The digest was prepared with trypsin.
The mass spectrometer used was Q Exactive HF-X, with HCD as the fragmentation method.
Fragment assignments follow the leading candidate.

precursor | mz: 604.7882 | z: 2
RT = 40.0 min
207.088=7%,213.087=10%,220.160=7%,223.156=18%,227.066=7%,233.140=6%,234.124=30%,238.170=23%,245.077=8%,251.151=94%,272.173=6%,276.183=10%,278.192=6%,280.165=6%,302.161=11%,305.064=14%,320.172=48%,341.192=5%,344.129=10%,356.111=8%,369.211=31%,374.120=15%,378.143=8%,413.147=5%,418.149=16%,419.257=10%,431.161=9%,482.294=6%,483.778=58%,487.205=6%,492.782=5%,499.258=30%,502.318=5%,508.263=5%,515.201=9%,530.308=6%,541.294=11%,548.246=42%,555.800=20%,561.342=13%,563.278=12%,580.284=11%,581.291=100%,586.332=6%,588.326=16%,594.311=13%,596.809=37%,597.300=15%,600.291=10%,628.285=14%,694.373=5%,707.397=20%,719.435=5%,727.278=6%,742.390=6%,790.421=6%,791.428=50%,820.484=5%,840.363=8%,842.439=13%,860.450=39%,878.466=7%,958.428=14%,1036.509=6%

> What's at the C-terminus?
K, lysine.

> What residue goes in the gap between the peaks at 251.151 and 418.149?
Difference 166.998, in line with serine (S) with phosphorylation (residue mass 166.998).

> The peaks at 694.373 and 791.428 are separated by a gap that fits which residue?
Gap 97.055: proline (P), residue mass 97.053.

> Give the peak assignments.
ion	m/z
int. PD	213.087
y2-H2O	220.160
a2	223.156
b2-H2O	233.140
y2	238.170
b2	251.151
int. HS(+79.97)	305.064
b3-H3PO4	320.172
int. PDM	344.129
y3	369.211
int. S(+79.97)PI	378.143
b3	418.149
int. PDMS	431.161
a4	487.205
y9-H3PO4(2+)	499.258
b4	515.201
b5-H3PO4	530.308
y9(2+)	548.246
parent-H3PO4(2+)	555.800
y5-H2O	563.278
y5	581.291
a5	600.291
b5	628.285
y6	694.373
b7-H3PO4	742.390
y7	791.428
b7	840.363
y8-H3PO4	860.450
y8	958.428

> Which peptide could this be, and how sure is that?
- IHS(+79.97)PIPDMSK(+4.03) (99%)